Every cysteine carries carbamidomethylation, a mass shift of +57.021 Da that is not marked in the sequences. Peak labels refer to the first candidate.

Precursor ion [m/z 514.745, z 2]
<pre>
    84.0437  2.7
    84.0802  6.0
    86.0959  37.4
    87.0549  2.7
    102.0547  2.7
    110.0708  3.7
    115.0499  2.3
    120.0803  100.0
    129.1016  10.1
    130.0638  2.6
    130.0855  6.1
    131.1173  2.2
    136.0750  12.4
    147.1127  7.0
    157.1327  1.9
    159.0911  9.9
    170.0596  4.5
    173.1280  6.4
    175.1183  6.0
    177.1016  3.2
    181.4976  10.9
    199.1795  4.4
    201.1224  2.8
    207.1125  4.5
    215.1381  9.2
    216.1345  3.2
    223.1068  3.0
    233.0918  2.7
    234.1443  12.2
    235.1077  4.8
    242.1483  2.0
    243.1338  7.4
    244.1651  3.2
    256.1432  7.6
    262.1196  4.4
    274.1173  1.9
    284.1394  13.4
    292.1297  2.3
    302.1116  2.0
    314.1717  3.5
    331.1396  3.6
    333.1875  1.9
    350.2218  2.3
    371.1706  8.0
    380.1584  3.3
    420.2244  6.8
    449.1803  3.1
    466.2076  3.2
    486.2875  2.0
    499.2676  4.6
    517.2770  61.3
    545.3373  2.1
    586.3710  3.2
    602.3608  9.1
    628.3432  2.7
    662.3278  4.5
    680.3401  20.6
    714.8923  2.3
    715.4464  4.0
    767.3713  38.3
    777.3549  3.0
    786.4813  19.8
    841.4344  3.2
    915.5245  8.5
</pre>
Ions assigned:
147.1127 → y1
234.1443 → y2
420.2244 → y3
517.2770 → y4
680.3401 → y5
767.3713 → y6
115.0499 → b2
262.1196 → b3
129.1016 → y1-H2O
130.0855 → y1-NH3
216.1345 → y2-H2O
499.2676 → y4-H2O
662.3278 → y5-H2O
331.1396 → b4-H2O
87.0549 → a2
207.1125 → internal-FS-CO
235.1077 → internal-FS
256.1432 → internal-PW-CO
274.1173 → internal-WS
284.1394 → internal-PW
292.1297 → internal-GFS
371.1706 → internal-PWS
84.0802 → imm K-NH3
120.0803 → imm F
136.0750 → imm Y
159.0911 → imm W
Top candidate: GGFSYPWSK
Confidence: 99%
Modified residues: none; Cleavages seen: 7 of 8; Protein: Inositol polyphosphate-related phosphatase domain-containing protein (TGME49_202200, S8GNW3); Measured neutral mass: 1027.475 Da; Residues the ladder does not order: none

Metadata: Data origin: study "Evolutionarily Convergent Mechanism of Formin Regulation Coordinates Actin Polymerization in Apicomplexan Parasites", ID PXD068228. The biological material was derived from Toxoplasma gondii ME49. Conditions of this sample: strain: ME49; extract: in-gel tryptic digest. Protein digestion was performed with trypsin. The instrument used was Orbitrap Eclipse.